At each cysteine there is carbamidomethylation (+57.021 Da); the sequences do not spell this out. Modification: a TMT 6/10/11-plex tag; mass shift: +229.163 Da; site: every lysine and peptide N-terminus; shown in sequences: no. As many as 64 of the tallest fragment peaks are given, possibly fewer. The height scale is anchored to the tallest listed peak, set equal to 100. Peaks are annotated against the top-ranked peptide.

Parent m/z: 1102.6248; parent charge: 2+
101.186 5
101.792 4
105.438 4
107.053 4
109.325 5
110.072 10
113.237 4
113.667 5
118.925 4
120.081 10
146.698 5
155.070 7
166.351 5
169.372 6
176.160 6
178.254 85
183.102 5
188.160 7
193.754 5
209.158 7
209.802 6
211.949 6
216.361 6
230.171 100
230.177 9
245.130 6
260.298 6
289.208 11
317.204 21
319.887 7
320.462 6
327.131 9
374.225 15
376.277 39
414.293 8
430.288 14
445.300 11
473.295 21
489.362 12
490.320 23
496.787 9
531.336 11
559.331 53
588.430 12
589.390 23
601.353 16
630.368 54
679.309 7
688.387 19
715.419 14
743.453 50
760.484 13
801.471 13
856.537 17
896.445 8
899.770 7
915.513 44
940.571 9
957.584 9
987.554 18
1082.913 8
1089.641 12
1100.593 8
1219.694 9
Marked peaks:
- y1 +K, 376.277
- y2 +N, 490.320
- y3 +V, 589.390
- y7, 915.513
- y9 +NA, 1100.593
- b1 +S, 317.204
- b2 +L, 430.288
- b3 +E, 559.331
- b4 +A, 630.368
- b5 +L, 743.453
- b6 +L, 856.537
- b7 +T, 957.584
- y2-NH3, 473.295
- a1, 289.208
- a3, 531.336
- internal PGGD, 327.131
- imm. F, 120.081
- cleaved tag, 230.171
Plausible peptides:
1. SLEALLTFNAPGGDVNK [0.99]
Modifications: only the fixed ones | Formula: C93[13C]8H164N22[15N]2O30 | Mass error: +4.4 ppm

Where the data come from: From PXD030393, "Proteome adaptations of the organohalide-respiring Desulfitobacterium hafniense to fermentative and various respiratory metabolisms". The sample comes from Desulfitobacterium hafniense DCB-2. Desulfitobacterium hafniense strain DCB-2 was grown in six conditions (pyruvate fermentation and five respiratory combinations of electron donors: pyruvate, lactate, H2; and acceptors: fumarate, the organohalide 3-chloro-4-hydroxyphenylacetate) to identify proteins linked to each energy metabolism. Triplicate cultures (18 samples) were split over two TMT10plex sets with a pooled bridge channel, each set fractionated into 12 OFF-Gel fractions. Conditions of this sample: strain: DCB-2; material: cells; extract: OFF-Gel peptide fraction; fraction: 01. The peptides result from digestion with trypsin. Note that the data were acquired on Orbitrap Fusion Lumos with HCD fragmentation.